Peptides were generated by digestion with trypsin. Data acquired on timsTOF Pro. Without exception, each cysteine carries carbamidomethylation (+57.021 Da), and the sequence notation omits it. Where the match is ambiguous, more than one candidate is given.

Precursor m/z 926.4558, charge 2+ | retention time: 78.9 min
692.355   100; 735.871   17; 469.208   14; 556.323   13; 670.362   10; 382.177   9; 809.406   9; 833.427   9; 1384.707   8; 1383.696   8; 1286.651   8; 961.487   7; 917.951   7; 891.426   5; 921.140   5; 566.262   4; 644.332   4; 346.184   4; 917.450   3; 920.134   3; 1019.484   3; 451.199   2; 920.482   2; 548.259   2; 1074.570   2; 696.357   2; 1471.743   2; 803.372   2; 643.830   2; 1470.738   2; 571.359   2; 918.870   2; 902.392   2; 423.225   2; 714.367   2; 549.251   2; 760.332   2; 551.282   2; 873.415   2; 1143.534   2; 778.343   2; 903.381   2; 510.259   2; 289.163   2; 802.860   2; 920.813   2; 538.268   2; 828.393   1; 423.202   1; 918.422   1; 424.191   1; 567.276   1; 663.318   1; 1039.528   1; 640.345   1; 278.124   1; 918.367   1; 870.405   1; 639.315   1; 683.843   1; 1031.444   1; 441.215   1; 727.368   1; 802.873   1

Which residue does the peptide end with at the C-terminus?
Arginine [R].

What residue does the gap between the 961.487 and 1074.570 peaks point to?
The separation is 113.083, consistent with leucine or isoleucine (L/I) at residue mass 113.084.

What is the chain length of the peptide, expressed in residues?
A total of 17 residues.

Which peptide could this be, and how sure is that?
{"SFFSPPDIQYNPLGGGR": "99%"}

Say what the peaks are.
289.163: y3
346.184: y4
382.177: b3
423.225: internal PPDI
441.215: a4
451.199: b4-H2O
469.208: b4
538.268: a5
551.282: internal PPDIQ
556.323: y6
566.262: b5
643.830: y12++
663.318: b6
670.362: y7
683.843: y13-NH3++
692.355: y13++
735.871: y14++
760.332: b7-H2O
778.343: b7
809.406: y15++
833.427: y8
873.415: b8-H2O
891.426: b8
917.450: precursor-H2O++
917.951: precursor-NH3++
961.487: y9
1019.484: b9
1074.570: y10
1286.651: y12
1383.696: y13
1384.707: y13 M+1
1470.738: y14
1471.743: y14 M+1

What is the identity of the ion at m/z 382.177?
That's b3 at m/z 382.177, in other words the first 3 residues (SFF), charge 1+.

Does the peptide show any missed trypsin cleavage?
Missed sites: 0.